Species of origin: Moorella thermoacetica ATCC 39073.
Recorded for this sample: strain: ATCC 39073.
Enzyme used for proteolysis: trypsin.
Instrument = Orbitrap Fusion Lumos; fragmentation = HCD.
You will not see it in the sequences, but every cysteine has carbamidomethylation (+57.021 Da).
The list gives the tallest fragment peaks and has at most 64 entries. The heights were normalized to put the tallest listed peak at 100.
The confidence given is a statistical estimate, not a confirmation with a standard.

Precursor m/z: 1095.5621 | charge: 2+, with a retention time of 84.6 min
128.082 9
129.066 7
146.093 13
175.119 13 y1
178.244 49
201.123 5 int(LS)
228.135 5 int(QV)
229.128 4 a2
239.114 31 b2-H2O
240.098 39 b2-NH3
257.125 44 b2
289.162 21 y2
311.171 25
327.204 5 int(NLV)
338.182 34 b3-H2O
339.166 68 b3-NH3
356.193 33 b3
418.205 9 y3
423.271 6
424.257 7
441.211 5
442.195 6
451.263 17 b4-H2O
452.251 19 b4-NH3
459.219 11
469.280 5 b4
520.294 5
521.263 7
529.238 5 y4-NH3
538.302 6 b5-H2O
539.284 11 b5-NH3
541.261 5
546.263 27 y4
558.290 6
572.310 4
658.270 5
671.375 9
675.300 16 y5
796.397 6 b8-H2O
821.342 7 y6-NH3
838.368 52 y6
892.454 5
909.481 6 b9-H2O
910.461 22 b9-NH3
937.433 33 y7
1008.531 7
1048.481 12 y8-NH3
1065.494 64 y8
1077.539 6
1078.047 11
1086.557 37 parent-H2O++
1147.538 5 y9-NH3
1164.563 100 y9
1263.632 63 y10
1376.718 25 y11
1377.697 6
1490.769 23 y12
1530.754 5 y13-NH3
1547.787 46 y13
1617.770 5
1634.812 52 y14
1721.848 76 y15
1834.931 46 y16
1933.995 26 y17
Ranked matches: {"QQVLSSGNLVVQVYEQENR": "99%"}
Modifications: none; Residues the ladder does not order: none